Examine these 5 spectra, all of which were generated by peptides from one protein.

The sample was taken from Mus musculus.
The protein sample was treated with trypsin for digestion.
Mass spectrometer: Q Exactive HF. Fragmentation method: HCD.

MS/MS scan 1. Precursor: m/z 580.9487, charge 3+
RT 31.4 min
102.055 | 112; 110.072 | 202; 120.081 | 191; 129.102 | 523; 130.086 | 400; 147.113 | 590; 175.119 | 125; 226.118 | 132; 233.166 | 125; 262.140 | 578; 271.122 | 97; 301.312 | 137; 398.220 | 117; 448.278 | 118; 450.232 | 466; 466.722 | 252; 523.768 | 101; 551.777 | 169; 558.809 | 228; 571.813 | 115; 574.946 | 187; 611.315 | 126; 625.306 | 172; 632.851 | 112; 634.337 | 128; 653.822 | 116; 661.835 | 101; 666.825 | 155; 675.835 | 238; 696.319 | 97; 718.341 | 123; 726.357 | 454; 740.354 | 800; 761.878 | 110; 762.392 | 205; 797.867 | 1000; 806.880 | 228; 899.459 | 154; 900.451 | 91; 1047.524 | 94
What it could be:
1. MRQASSRDLGFTEDK (99%)
Ions assigned: [(102.055, "imm E"), (120.081, "imm F"), (129.102, "y1-H2O"), (130.086, "y1-NH3"), (147.113, "y1"), (262.140, "y2"), (271.122, "b2-NH3"), (466.722, "b8^2+"), (551.777, "b10^2+"), (574.946, "precursor-H2O^3+"), (625.306, "b11^2+"), (666.825, "b12-H2O^2+"), (675.835, "b12^2+"), (696.319, "y6"), (718.341, "y13-H2O^2+"), (740.354, "b13^2+"), (797.867, "b14^2+")]
Likely interfering peptide: IFHQADTSLK [z=2] - b3 398.220, y4 448.278, y6 634.337, y8 899.459

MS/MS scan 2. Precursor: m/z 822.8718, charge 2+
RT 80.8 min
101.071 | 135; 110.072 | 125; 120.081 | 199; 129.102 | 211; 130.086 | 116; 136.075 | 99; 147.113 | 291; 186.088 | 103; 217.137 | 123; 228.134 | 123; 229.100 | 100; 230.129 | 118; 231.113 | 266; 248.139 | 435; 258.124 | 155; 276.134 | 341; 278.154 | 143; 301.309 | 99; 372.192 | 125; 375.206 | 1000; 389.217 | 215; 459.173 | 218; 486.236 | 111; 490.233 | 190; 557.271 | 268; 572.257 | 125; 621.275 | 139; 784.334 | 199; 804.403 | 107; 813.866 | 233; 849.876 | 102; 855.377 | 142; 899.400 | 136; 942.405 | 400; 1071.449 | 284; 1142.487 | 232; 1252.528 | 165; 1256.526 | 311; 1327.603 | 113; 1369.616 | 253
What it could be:
1. QFLNAESAYMDPMK (99%)
Ions assigned: [(101.071, "a1"), (120.081, "imm F"), (129.102, "y1-H2O"), (130.086, "y1-NH3"), (136.075, "imm Y"), (147.113, "y1"), (186.088, "internal NA"), (228.134, "internal LN"), (229.100, "internal PM"), (248.139, "a2"), (258.124, "b2-H2O"), (276.134, "b2"), (278.154, "y2"), (372.192, "b3-NH3"), (375.206, "y3"), (389.217, "b3"), (486.236, "b4-NH3"), (490.233, "y4"), (557.271, "b5-NH3"), (621.275, "y5"), (784.334, "y6"), (813.866, "precursor-H2O^2+"), (855.377, "y7"), (942.405, "y8"), (1071.449, "y9"), (1142.487, "y10"), (1252.528, "b11-H2O"), (1256.526, "y11"), (1369.616, "y12")]

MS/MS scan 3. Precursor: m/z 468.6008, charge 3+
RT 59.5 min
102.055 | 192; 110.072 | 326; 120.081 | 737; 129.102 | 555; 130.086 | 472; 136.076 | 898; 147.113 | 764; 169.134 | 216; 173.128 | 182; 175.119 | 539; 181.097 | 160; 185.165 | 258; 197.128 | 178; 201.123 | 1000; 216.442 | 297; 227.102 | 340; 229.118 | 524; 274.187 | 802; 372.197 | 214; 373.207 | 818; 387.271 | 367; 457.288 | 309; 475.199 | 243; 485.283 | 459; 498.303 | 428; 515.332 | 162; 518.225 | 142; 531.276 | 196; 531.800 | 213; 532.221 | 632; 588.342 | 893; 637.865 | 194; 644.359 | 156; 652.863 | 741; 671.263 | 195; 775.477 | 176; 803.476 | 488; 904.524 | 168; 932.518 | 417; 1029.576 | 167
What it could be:
1. VEIVRYISAPEK (99%)
Ions assigned: [(102.055, "imm E"), (129.102, "y1-H2O"), (130.086, "y1-NH3"), (136.076, "imm Y"), (147.113, "y1"), (201.123, "a2"), (227.102, "internal PE"), (229.118, "b2"), (373.207, "y3"), (498.303, "internal EIVR"), (531.276, "y5"), (531.800, "y9^2+"), (588.342, "y10^2+"), (644.359, "y6"), (652.863, "y11^2+")]

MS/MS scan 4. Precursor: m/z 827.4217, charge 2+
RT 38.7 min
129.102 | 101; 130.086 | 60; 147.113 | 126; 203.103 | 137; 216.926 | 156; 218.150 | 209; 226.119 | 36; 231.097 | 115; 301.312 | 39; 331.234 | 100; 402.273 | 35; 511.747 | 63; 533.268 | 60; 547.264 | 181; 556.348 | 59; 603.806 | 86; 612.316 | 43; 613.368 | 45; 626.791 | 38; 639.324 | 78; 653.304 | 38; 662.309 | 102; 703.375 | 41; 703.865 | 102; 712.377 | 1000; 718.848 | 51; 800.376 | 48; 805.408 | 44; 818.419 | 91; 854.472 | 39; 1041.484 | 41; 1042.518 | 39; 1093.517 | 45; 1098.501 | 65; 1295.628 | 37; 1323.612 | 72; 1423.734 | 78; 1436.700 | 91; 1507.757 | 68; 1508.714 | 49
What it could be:
1. TEPGARMGPGSGPGALAK (99%)
Ions assigned: [(129.102, "y1-H2O"), (130.086, "y1-NH3"), (147.113, "y1"), (203.103, "a2"), (218.150, "y2"), (226.119, "internal PGA"), (231.097, "b2"), (331.234, "y3"), (402.273, "y4"), (556.348, "y6"), (612.316, "b6"), (613.368, "y7"), (626.791, "b14^2+"), (653.304, "b15-H2O^2+"), (662.309, "b15^2+"), (703.375, "y16-H2O^2+"), (703.865, "y16-NH3^2+"), (712.377, "y16^2+"), (718.848, "b16^2+"), (800.376, "b8"), (818.419, "precursor-H2O^2+"), (854.472, "y10"), (1041.484, "b11"), (1098.501, "b12"), (1323.612, "b15"), (1423.734, "y16"), (1436.700, "b16")]

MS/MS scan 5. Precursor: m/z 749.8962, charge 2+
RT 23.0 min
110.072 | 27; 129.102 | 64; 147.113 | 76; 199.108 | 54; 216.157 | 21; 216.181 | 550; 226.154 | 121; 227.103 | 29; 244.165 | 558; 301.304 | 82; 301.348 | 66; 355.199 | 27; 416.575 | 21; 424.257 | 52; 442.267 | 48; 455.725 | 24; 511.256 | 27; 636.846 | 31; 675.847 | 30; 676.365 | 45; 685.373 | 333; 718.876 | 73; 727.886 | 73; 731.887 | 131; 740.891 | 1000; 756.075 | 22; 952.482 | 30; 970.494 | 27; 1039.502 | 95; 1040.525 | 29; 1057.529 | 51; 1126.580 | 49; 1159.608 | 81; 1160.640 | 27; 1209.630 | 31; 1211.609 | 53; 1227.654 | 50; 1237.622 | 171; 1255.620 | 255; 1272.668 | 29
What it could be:
1. EPLGSQRTTSPTPK (99%)
Ions assigned: [(129.102, "y1-H2O"), (147.113, "y1"), (199.108, "a2"), (226.154, "y2-H2O"), (227.103, "b2"), (244.165, "y2"), (355.199, "internal PLGS"), (424.257, "y4-H2O"), (442.267, "y4"), (636.846, "y12^2+"), (676.365, "y13-H2O^2+"), (685.373, "y13^2+"), (740.891, "precursor-H2O^2+"), (952.482, "b9-H2O"), (970.494, "b9"), (1039.502, "b10-H2O"), (1057.529, "b10"), (1159.608, "y11"), (1237.622, "b12-H2O"), (1255.620, "b12")]

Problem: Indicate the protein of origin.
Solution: Protein bassoon (Bsn, O88737).